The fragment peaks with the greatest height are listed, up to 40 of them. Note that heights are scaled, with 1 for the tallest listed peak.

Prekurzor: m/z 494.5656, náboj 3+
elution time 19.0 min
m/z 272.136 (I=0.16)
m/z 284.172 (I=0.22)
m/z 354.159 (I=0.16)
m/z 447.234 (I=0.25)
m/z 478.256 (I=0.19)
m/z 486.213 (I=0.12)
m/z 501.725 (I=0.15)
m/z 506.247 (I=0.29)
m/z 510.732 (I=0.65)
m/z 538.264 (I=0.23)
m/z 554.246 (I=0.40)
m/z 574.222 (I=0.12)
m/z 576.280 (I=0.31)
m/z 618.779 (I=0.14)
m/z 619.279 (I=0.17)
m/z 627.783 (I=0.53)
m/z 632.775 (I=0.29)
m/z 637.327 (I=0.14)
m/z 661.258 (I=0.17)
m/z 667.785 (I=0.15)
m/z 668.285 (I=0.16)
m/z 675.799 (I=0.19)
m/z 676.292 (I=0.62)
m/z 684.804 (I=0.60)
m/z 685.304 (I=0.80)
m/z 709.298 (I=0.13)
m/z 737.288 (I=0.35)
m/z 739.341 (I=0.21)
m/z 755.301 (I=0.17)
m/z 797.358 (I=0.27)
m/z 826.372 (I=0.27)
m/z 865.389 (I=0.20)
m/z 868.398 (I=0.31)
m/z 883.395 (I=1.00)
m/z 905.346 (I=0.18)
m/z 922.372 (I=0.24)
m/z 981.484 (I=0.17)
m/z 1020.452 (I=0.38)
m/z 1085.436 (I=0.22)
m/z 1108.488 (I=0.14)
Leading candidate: LNFSHGSYEYHK (99%)
Modifications: none; Chemical formula: C68H92N18O20; Theoretical neutral mass: 1480.6735 Da; Error: +1.0 ppm; Bond coverage: 11 of 11; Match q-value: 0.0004; Residues whose order the peaks leave open: none
Assigned peaks: y2 284.172, y3 447.234, int NFSH 486.213, y8-H2O++ 501.725, y8++ 510.732, y9++ 554.246, y4 576.280, y10-H2O++ 618.779, y10-H2O++ M+1 619.279, y10++ 627.783, b11++ 668.285, y11-H2O++ 675.799, y11-NH3++ 676.292, y11++ 684.804, y11++ M+1 685.304, y5 739.341, y6 826.372, y7-H2O 865.389, y7 883.395, y8 1020.452

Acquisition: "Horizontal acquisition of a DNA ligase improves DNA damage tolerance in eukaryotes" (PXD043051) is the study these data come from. The specimen is from Adineta vaga. The sample: material: whole animal soluble protein extract. The digesting enzyme was trypsin. Recorded on timsTOF Pro.